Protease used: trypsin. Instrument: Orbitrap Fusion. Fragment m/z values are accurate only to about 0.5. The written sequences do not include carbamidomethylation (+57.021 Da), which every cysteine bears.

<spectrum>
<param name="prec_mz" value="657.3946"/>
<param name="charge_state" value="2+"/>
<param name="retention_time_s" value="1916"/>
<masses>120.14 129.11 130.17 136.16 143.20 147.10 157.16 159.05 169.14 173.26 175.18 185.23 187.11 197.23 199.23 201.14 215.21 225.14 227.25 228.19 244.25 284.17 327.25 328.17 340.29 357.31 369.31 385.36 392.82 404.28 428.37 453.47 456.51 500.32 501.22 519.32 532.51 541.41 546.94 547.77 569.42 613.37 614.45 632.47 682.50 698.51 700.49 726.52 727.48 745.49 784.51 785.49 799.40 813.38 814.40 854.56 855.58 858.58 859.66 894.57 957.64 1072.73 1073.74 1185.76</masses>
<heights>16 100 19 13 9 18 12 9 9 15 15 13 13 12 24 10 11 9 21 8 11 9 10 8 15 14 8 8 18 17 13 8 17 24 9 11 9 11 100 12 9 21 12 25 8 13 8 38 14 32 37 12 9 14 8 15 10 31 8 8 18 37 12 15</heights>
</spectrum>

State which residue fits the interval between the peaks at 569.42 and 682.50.
Peak-to-peak difference 113.08; matches leucine or isoleucine (L/I), residue mass 113.08.

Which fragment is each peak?
m/z 175.18: y1+
m/z 404.28: y4+
m/z 519.32: y5+
m/z 632.47: y6+
m/z 745.49: y7+
m/z 858.58: y8+
m/z 957.64: y9+
m/z 1072.73: y10+
m/z 1185.76: y11+
m/z 357.31: b3+
m/z 569.42: b5+
m/z 682.50: b6+
m/z 157.16: y1-H2O+
m/z 215.21: y2-NH3+
m/z 225.14: b2-NH3+
m/z 340.29: b3-NH3+
m/z 428.37: a4+
m/z 541.41: a5+
m/z 859.66: y8+ isotope
m/z 1073.74: y10+ isotope

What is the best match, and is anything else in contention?
KIDVLIIDTAGR (prob. 99%)

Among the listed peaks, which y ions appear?
y1, y4, y5, y6, y7, y8, y9, y10 and y11.

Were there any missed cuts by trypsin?
1 missed: after K1.